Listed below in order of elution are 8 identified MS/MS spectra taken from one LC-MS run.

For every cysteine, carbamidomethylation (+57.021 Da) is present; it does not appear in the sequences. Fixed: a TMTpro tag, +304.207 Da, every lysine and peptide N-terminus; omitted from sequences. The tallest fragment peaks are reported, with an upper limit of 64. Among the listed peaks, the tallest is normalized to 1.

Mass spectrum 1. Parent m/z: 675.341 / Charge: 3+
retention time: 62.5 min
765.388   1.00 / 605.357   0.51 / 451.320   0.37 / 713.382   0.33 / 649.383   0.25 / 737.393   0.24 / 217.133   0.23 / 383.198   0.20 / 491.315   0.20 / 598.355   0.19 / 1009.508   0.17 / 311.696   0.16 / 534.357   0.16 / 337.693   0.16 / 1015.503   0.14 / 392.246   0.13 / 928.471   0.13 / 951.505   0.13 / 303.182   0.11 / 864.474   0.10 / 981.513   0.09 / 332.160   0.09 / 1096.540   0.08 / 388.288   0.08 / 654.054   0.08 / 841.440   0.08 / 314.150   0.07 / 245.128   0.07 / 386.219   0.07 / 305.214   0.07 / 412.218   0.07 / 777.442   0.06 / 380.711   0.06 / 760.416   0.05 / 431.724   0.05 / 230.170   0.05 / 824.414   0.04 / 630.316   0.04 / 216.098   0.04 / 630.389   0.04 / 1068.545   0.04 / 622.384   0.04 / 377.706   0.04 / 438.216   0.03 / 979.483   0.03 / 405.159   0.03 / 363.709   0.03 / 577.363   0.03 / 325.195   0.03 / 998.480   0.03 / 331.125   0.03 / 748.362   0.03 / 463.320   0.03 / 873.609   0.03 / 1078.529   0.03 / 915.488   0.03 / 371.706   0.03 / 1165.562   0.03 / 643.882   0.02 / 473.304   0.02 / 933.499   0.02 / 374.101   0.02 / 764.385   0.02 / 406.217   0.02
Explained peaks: {"451.320": "y1+", "598.355": "y2+", "713.382": "y3+", "841.440": "y4+", "928.471": "y5+", "1015.503": "y6+", "630.316": "y8++", "392.246": "b1+", "491.315": "b2+", "605.357": "b3+", "765.388": "b4+", "1009.508": "b6+", "1096.540": "b7+", "534.357": "y2-CH4SO+", "649.383": "y3-CH4SO+", "777.442": "y4-CH4SO+", "824.414": "y4-NH3+", "412.218": "y4-H2O++", "864.474": "y5-CH4SO+", "951.505": "y6-CH4SO+", "998.480": "y6-NH3+", "473.304": "b2-H2O+", "748.362": "b4-NH3+", "1078.529": "b7-H2O+", "1165.562": "b8-H2O+", "463.320": "a2+", "577.363": "a3+", "737.393": "a4+", "981.513": "a6+", "1068.545": "a7+", "216.098": "internal SQ", "217.133": "internal PF-CO", "245.128": "internal PF", "314.150": "internal PFS-H2O", "331.125": "internal SQD", "332.160": "internal PFS", "405.159": "internal CPF", "305.214": "tag ion"}
Plausible peptides: {"SVNCPFSSQDM(+15.99)K": "99%"}
Modifications: oxidation on M11

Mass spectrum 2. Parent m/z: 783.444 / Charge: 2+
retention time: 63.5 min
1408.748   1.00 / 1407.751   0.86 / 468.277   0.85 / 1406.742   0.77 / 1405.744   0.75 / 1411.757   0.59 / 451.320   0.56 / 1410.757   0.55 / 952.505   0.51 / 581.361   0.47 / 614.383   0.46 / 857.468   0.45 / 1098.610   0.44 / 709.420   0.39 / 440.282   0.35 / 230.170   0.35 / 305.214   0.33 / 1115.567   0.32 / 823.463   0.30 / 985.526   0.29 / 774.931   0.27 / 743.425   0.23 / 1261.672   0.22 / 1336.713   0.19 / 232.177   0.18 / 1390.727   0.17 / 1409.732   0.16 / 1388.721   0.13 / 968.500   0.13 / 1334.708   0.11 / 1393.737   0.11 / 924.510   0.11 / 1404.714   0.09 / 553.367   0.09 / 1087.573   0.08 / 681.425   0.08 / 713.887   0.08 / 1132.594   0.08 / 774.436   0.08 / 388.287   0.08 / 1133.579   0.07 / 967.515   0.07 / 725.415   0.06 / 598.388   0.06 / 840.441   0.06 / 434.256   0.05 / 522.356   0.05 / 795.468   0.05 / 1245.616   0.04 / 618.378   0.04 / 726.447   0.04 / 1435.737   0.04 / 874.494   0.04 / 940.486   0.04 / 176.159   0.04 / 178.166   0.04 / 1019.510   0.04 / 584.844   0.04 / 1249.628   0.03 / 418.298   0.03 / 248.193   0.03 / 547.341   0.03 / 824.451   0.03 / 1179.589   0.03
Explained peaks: {"451.320": "y1+", "614.383": "y2+", "743.425": "y3+", "857.468": "y4+", "985.526": "y5+", "1098.610": "y6+", "468.277": "b1+", "581.361": "b2+", "709.420": "b3+", "823.463": "b4+", "952.505": "b5+", "1115.567": "b6+", "725.415": "y3-H2O+", "840.441": "y4-NH3+", "967.515": "y5-H2O+", "968.500": "y5-NH3+", "440.282": "a1+", "553.367": "a2+", "681.425": "a3+", "795.468": "a4+", "924.510": "a5+", "1087.573": "a6+", "774.436": "p-H2O++", "774.931": "p-NH3++", "305.214": "tag ion"}
Plausible peptides: {"YLQNEYK": "99%"}
Modifications: only the fixed ones

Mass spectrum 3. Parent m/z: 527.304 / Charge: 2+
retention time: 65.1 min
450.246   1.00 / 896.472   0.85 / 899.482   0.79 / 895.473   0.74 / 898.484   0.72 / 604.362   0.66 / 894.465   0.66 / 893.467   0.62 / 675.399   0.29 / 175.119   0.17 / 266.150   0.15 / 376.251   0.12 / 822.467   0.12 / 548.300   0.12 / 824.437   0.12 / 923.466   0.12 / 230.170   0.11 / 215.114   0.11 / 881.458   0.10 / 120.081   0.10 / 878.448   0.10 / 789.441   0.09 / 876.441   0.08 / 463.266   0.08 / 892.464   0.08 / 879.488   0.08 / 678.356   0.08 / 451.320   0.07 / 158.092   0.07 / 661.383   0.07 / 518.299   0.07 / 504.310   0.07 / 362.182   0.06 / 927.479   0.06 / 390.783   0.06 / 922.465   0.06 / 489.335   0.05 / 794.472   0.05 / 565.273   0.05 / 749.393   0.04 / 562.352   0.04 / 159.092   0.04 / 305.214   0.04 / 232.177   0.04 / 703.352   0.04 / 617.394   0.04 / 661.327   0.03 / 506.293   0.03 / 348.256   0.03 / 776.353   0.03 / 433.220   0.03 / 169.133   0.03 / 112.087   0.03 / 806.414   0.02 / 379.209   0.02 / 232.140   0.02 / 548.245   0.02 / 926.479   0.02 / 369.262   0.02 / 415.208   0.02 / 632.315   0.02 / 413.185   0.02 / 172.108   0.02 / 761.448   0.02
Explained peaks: {"175.119": "y1+", "232.140": "y2+", "379.209": "y3+", "450.246": "y4+", "565.273": "y5+", "678.356": "y6+", "376.251": "b1+", "489.335": "b2+", "604.362": "b3+", "675.399": "b4+", "822.467": "b5+", "879.488": "b6+", "158.092": "y1-NH3+", "215.114": "y2-NH3+", "362.182": "y3-NH3+", "433.220": "y4-NH3+", "548.245": "y5-NH3+", "661.327": "y6-NH3+", "348.256": "a1+", "794.472": "a5+", "518.299": "p-H2O++", "112.087": "imm(R-NH3)", "120.081": "imm(F)", "305.214": "tag ion"}
Plausible peptides: {"ALDAFGR": "99%"}
Modifications: only the fixed ones

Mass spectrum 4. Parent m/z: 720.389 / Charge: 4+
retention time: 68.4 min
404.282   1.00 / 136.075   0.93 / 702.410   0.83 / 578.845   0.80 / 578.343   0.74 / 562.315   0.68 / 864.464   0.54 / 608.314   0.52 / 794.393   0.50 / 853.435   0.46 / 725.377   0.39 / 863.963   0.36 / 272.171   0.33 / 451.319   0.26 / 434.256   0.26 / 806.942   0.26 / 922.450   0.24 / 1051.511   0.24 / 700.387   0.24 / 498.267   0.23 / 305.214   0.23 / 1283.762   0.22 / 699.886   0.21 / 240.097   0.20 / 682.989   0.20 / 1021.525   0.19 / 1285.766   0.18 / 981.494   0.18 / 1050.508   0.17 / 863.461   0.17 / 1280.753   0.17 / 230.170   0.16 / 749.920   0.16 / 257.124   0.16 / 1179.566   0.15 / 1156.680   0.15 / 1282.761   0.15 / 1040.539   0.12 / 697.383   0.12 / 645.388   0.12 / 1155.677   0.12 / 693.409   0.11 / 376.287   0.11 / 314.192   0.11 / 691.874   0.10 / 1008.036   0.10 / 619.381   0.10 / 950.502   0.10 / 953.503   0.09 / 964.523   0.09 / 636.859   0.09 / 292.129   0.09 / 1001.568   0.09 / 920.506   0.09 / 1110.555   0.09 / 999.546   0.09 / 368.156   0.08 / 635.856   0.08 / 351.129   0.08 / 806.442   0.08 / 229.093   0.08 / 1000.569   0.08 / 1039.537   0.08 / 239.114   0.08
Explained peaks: {"272.171": "y2+", "498.267": "y4+", "1155.677": "y7+", "578.343": "y7++", "635.856": "y8++", "699.886": "y9++", "806.442": "y11++", "863.461": "y12++", "404.282": "b1+", "645.388": "b4+", "702.410": "b5+", "1039.537": "b8+", "1021.525": "b8-H2O+", "376.287": "a1+", "136.075": "imm(Y)", "305.214": "tag ion", "578.845": "y7++ isotope", "700.387": "y9++ isotope", "806.942": "y11++ isotope", "863.963": "y12++ isotope", "864.464": "y12++ 2nd isotope", "1040.539": "b8+ isotope", "1156.680": "y7+ isotope"}
Plausible peptides: {"VPSGGYSSINNVQDPQKPEPR at M+1": "99%"}
Modifications: only the fixed ones

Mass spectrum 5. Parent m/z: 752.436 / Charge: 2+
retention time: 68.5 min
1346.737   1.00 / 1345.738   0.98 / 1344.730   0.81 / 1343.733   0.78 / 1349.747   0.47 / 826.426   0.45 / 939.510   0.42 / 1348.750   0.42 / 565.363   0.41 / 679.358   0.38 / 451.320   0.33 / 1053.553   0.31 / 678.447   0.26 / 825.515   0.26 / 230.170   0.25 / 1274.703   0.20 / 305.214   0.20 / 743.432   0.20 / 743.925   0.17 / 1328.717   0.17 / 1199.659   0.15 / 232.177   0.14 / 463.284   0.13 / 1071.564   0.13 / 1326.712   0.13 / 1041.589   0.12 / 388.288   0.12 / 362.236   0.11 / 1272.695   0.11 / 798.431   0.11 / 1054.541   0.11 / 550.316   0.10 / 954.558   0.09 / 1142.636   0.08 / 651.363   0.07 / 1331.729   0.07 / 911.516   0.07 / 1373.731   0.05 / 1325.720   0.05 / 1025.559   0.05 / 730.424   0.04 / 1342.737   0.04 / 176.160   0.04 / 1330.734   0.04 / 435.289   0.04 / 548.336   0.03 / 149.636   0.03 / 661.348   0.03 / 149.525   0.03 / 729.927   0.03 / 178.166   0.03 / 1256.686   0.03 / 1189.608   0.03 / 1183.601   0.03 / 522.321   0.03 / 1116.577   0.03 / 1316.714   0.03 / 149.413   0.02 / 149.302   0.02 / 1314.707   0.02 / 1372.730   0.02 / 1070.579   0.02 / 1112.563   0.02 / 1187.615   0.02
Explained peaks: {"451.320": "y1+", "565.363": "y2+", "678.447": "y3+", "825.515": "y4+", "954.558": "y5+", "1041.589": "y6+", "1142.636": "y7+", "362.236": "b1+", "463.284": "b2+", "550.316": "b3+", "679.358": "b4+", "826.426": "b5+", "939.510": "b6+", "1053.553": "b7+", "548.336": "y2-NH3+", "661.348": "b4-H2O+", "435.289": "a2+", "522.321": "a3+", "651.363": "a4+", "798.431": "a5+", "911.516": "a6+", "1025.559": "a7+", "743.432": "p-H2O++", "743.925": "p-NH3++", "305.214": "tag ion"}
Plausible peptides: {"GTSEFLNK": "99%"}
Modifications: only the fixed ones

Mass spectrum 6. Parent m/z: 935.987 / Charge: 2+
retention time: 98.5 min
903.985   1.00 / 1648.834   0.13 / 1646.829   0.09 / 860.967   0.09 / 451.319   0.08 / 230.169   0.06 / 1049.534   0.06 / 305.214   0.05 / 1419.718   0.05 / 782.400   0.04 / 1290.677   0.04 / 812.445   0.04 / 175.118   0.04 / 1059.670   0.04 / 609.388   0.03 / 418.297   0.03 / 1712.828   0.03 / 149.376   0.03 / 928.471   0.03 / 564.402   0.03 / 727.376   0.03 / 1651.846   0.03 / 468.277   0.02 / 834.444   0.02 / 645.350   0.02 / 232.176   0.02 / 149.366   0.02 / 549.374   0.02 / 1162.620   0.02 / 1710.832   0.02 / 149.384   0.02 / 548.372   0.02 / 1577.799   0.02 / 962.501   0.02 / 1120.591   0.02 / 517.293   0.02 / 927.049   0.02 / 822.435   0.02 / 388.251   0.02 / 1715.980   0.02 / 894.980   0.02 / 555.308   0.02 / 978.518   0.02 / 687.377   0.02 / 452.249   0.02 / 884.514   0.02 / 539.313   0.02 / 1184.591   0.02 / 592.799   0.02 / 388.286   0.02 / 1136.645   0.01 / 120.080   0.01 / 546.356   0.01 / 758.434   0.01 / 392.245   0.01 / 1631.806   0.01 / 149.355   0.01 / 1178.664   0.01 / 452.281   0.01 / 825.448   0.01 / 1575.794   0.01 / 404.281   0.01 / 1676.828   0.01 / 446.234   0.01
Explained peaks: {"175.118": "y1+", "446.234": "y4+", "687.377": "y6+", "834.444": "y7+", "962.501": "y8+", "1049.534": "y9+", "1162.620": "y10+", "1290.677": "y11+", "1419.718": "y12+", "452.249": "b1+", "822.435": "b4+", "1184.591": "b7+", "517.293": "b2-CH4SO+", "645.350": "b3-CH4SO+", "758.434": "b4-CH4SO+", "1120.591": "b7-CH4SO+", "903.985": "p-CH4SO++", "120.080": "imm(F)", "305.214": "tag ion"}
Plausible peptides: {"M(+15.99)EQISQFLQAAER": "90%"}
Modifications: oxidation on M1

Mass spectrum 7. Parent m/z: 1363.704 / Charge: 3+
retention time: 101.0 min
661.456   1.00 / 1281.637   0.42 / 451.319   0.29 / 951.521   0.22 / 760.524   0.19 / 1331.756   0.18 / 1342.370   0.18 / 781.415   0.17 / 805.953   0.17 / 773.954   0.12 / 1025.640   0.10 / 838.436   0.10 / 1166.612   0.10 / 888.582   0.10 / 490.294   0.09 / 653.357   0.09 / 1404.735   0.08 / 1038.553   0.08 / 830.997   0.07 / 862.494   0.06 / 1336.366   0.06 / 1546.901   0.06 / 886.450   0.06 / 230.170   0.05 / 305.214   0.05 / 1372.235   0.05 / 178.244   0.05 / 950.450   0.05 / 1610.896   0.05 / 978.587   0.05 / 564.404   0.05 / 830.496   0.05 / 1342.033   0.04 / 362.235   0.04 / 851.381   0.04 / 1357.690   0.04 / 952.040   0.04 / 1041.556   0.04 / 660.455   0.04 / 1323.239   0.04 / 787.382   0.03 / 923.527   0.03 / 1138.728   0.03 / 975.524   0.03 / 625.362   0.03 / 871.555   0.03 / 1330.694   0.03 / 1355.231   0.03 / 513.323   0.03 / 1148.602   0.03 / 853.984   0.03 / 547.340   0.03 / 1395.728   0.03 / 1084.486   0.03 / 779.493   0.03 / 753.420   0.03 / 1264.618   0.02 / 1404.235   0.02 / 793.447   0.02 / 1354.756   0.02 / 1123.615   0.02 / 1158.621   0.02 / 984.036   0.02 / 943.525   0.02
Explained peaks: {"451.319": "y1+", "564.404": "y2+", "661.456": "y3+", "760.524": "y4+", "888.582": "y5+", "1025.640": "y6+", "513.323": "y6++", "1138.728": "y7+", "1610.896": "y11+", "805.953": "y11++", "862.494": "y12++", "984.036": "y14++", "1041.556": "y15++", "1404.235": "y22++", "362.235": "b1+", "490.294": "b2+", "653.357": "b3+", "781.415": "b4+", "838.436": "b5+", "951.521": "b6+", "1038.553": "b7+", "1166.612": "b8+", "1281.637": "b9+", "871.555": "y5-NH3+", "1546.901": "y11-CH4SO+", "773.954": "y11-CH4SO++", "830.496": "y12-CH4SO++", "853.984": "y12-NH3++", "952.040": "y14-CH4SO++", "975.524": "y14-NH3++", "1372.235": "y22-CH4SO++", "1395.728": "y22-NH3++", "1148.602": "b8-H2O+", "1264.618": "b9-NH3+", "625.362": "a3+", "753.420": "a4+", "923.527": "a6+", "1342.033": "p-CH4SO+++", "1357.690": "p-NH3+++", "305.214": "tag ion", "830.997": "y12-CH4SO++ isotope", "1342.370": "p-CH4SO+++ isotope", "1404.735": "y22++ isotope"}
Plausible peptides: {"GQYQGLSQDPNSLSNLDQDLPNNM(+15.99)IHQVPIK at M+1": "85%"}
Modifications: oxidation on M24

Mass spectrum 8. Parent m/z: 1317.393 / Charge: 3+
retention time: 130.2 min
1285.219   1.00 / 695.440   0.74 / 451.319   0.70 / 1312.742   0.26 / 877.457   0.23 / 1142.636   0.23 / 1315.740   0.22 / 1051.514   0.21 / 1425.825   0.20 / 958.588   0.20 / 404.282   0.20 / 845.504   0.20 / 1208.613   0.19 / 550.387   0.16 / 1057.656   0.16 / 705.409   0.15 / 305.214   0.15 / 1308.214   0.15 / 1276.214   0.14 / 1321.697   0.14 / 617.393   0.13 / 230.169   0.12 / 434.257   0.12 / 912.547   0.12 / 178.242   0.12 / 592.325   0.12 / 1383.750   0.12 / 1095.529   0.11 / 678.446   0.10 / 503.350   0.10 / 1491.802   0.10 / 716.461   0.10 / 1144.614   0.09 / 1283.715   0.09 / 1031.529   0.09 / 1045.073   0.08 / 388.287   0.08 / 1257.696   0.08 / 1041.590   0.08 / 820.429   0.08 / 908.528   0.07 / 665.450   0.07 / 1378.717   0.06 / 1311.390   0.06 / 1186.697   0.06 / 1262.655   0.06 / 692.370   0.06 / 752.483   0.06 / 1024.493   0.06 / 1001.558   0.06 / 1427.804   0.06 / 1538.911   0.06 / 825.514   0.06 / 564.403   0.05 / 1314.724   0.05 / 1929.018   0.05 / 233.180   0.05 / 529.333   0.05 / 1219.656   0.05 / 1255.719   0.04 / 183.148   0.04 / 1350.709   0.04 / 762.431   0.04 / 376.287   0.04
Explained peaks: {"451.319": "y1+", "695.440": "y3+", "1383.750": "y9+", "692.370": "y9++", "908.528": "y10++", "1001.558": "y12++", "1045.073": "y13++", "1219.656": "y16++", "404.282": "b1+", "503.350": "b2+", "617.393": "b3+", "716.461": "b4+", "845.504": "b5+", "958.588": "b6+", "1057.656": "b7+", "1186.697": "b8+", "1315.740": "b9+", "1283.715": "b18++", "376.287": "a1+", "1311.390": "p-NH3+++", "305.214": "tag ion"}
Plausible peptides: {"VVNVEIVEEPVSYVSGEKPEEFSVPFK at M+1": "99%"}
Modifications: only the fixed ones

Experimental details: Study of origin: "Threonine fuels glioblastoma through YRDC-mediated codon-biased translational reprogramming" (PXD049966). The sample was prepared from Homo sapiens. The proteins underwent trypsin digestion. Fragmentation: HCD; instrument: Orbitrap Fusion Lumos.